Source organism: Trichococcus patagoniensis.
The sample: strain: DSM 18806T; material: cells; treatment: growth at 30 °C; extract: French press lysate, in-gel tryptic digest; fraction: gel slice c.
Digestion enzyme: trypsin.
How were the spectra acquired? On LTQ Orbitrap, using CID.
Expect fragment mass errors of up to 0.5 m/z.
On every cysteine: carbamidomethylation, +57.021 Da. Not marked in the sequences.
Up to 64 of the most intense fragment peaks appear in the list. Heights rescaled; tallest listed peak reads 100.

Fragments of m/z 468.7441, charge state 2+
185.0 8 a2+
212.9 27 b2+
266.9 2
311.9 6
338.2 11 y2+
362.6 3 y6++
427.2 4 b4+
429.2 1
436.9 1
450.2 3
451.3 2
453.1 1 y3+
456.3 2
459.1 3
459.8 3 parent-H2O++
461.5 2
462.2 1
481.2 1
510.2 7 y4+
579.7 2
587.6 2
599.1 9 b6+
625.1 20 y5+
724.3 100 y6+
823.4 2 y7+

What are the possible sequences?
IVVDGDYR, very strong

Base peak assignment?
Assignment for m/z 724.3: y6+, i.e. the last 6 residues (VDGDYR), charge 1+.

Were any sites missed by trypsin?
It has none.

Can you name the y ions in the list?
y2, y3, y4, y5, y6 and y7.

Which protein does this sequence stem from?
Thioredoxin reductase (C8U37_106132, A0A2T5IMF8), residues 88 to 95.